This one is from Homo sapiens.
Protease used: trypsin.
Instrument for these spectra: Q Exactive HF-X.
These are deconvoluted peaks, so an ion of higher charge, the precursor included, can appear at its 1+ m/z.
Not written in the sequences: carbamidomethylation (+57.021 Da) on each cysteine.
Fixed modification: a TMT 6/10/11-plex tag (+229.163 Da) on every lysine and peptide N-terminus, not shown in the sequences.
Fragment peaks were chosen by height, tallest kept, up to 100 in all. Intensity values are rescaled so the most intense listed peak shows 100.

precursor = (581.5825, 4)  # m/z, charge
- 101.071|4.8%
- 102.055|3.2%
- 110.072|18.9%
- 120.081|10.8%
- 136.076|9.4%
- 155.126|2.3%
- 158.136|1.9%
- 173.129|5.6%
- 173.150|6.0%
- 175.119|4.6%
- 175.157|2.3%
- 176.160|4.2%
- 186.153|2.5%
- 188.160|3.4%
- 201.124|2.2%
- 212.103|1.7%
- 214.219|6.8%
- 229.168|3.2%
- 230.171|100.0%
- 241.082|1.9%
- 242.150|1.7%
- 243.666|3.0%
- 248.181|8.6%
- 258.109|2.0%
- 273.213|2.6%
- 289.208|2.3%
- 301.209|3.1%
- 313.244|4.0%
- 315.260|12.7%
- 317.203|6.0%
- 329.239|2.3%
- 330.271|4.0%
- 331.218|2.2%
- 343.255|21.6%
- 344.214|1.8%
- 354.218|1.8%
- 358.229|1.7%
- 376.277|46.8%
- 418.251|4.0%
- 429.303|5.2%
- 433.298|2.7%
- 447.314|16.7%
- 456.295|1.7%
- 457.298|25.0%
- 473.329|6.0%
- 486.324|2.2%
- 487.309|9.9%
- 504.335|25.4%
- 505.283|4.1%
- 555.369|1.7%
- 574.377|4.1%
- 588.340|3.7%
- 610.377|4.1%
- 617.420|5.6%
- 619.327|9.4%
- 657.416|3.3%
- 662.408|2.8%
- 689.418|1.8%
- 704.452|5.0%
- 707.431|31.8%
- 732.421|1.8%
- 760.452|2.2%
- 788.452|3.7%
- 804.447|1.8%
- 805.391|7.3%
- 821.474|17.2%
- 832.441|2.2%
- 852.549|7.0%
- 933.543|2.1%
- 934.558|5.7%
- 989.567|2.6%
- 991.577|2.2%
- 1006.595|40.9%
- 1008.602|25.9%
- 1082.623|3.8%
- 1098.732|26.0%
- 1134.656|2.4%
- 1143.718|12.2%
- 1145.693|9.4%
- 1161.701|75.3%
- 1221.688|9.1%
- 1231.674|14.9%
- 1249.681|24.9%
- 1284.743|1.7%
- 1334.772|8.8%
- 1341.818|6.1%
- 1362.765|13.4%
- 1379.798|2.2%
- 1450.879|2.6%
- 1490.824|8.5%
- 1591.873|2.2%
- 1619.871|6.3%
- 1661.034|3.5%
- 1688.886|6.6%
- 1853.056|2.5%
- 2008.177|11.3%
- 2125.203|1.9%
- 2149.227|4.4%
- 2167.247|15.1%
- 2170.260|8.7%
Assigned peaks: 376.277 [y_1 +K], 504.335 [y_2 +Q], 617.420 [y_3 +L], 704.452 [y_4 +S], 331.218 [b_1 +T], 418.251 [b_2 +S], 505.283 [b_3 +S], 619.327 [b_4 +N], 805.391 [b_6 +AD], 1249.681 [b_8 +KS], 1362.765 [b_9 +L], 1490.824 [b_10 +Q], 1619.871 [b_11 +E], 486.324 [y_2-H2O], 487.309 [y_2-NH3], 344.214 [y_4-NH3++], 1231.674 [b_8-H2O], 1688.886 [b_12-H2O], 1221.688 [a_8], 1334.772 [a_9], 1591.873 [a_11], 101.071 [immonium Q], 102.055 [immonium E], 230.171 [cleaved tag]
Match: TSSNADKSLQESLQK (99%)
PTMs: only the fixed ones | Theoretical neutral mass: 2322.2999 Da | Matched intensity: 36% | Protein match: Rho-associated protein kinase 1 (ROCK1, Q13464) | Protein positions: 416-430 | Order not fixed by the main ion series: A5-D6, K7-S8